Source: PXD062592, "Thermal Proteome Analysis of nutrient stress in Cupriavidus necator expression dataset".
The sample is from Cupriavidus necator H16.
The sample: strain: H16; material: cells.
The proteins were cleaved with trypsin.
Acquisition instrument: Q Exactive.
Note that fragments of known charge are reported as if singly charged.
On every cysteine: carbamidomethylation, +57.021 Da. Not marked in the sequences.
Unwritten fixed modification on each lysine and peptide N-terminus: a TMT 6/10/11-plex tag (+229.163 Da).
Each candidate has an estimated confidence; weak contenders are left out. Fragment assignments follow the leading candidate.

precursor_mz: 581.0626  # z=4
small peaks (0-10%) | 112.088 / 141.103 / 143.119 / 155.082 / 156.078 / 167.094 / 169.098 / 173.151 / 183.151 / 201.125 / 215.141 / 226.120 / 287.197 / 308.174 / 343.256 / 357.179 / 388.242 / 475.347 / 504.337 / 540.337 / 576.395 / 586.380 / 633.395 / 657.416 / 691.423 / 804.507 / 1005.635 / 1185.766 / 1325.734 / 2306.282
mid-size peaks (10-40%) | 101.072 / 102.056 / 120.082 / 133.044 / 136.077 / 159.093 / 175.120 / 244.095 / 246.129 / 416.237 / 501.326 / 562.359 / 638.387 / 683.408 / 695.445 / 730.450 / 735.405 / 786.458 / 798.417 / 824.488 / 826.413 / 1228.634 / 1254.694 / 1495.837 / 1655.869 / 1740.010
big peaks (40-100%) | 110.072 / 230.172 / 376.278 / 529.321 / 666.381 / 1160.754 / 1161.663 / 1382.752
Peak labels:
- 376.278: y1
- 695.445: y3
- 824.488: y4
- 1254.694: y8
- 1325.734: y9
- 1495.837: y11
- 1655.869: y12
- 287.197: b1
- 416.237: b2
- 529.321: b3
- 666.381: b4
- 826.413: b5
- 388.242: a2
- 501.326: a3
- 638.387: a4
- 798.417: a5
- 215.141: internal TL
- 102.056: E immonium
- 110.072: H immonium
- 112.088: R-17 immonium
- 133.044: C(cam) immonium
- 136.077: Y immonium
- 230.172: tag ion
Best match: GELHCIGATTLDEYRK [firm, 99%]
Mods: only the fixed ones
Chemical formula: C95[13C]8H167N25[15N]2O31S
Precursor mass error: -1.6 ppm
Cleavages seen: 10 of 15
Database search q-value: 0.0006
Protein: Chaperone protein ClpB (clpB1, Q0K9H5)
Protein positions: 305-320